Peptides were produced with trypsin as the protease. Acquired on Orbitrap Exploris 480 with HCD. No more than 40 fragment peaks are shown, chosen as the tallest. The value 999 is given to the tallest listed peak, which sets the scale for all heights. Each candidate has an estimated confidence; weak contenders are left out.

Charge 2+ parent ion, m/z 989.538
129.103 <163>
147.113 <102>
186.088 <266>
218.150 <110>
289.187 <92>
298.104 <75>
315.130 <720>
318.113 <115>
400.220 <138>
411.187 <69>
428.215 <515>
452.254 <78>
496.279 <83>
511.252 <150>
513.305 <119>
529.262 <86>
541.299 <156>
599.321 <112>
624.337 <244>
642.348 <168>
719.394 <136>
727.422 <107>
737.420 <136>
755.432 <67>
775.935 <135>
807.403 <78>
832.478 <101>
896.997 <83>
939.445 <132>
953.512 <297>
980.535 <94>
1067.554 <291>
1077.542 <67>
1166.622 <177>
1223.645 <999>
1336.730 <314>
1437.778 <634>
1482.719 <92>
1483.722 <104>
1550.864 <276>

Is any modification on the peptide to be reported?
No, none to report.

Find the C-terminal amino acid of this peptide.
Lysine, i.e. K.

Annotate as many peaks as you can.
129.103 y1-H2O; 147.113 y1; 186.088 b2; 218.150 y2; 289.187 y3; 298.104 b3-NH3; 315.130 b3; 400.220 a4; 411.187 b4-NH3; 428.215 b4; 452.254 y4; 513.305 a5; 541.299 b5; 599.321 y5; 624.337 b6-H2O; 642.348 b6; 719.394 y13^2; 727.422 y6; 737.420 b7-H2O; 755.432 b7; 775.935 y14^2; 832.478 y15^2; 896.997 y16^2; 953.512 y8; 980.535 prec-H2O^2; 1067.554 y9; 1166.622 y10; 1223.645 y11; 1336.730 y12; 1437.778 y13; 1550.864 y14

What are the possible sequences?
{"GQEIITIGVNPEKFYAAK": 0.99}

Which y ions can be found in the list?
y1, y2, y3, y4, y5, y6, y8, y9, y10, y11, y12, y13, y14, y15 and y16.